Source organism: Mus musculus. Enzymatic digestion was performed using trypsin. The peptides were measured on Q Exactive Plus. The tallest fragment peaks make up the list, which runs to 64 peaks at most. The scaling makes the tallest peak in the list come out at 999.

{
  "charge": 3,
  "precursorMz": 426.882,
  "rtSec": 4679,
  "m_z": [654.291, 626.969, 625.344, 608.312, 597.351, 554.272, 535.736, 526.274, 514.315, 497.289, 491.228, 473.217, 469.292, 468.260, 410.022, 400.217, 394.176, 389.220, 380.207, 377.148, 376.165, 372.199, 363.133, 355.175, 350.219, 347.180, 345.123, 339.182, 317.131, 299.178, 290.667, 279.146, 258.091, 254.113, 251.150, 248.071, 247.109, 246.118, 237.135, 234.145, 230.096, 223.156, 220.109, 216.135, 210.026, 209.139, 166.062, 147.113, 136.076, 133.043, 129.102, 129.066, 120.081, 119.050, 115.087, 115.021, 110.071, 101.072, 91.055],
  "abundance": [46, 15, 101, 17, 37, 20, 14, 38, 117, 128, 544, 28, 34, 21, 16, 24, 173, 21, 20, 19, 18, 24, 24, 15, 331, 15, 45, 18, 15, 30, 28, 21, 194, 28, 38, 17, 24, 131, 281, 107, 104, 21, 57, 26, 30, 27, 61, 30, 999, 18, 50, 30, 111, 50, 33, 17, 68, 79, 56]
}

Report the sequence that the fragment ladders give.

The precursor appears at m/z 426.882 with charge 3+; its neutral mass is 1277.624 Da.

From a start of water plus a proton (19.018), the y ions read from the C-terminal end:
y1 147.113: +128.095 = K
y2 234.145: +87.032 = S
y3 394.176: +160.031 = C(+57.02)
y4 491.228: +97.052 = P
y5 654.291: +163.063 = Y
The gap from the last y ion to the whole peptide (MH+) is 624.34, which corresponds to residues left unassigned

b ladder (N-terminus first), start = proton (1.007):
b2 237.135: +236.128 = a gap that may be H + V (this step gives no order)
b3 350.219: +113.084 = L/I
b4 497.289: +147.070 = F
b5 625.344: +128.055 = Q

What the steps support is [236.128 Da]LFQYPC[Carbamidomethyl]SK; they leave the rest open. Each L may be isoleucine.

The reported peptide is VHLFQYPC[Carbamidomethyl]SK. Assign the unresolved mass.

236.128 Da is VH, whose residues add up to 236.127.
Total: 1277.623 Da calculated, 1277.624 Da from the precursor.

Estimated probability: 99%
What each peak is: 101.07 [imm. Q], 110.07 [imm. H], 120.08 [imm. F], 129.10 [y1-H2O], 133.04 [imm. C(cam)], 136.08 [imm. Y], 147.11 [y1], 209.14 [a2], 216.14 [y2-H2O], 223.16 [int. HL-CO], 230.10 [int. PC[Carbamidomethyl]-CO], 234.15 [y2], 237.14 [b2], 246.12 [y4²⁺], 248.07 [int. C[Carbamidomethyl]S], 251.15 [int. HL], 258.09 [int. PC[Carbamidomethyl]], 345.12 [int. PC[Carbamidomethyl]S], 350.22 [b3], 376.17 [y3-H2O], 377.15 [y3-NH3], 389.22 [int. LFQ], 394.18 [y3], 469.29 [a4], 473.22 [y4-H2O], 491.23 [y4], 497.29 [b4], 526.27 [int. HLFQ], 597.35 [a5], 625.34 [b5], 654.29 [y5]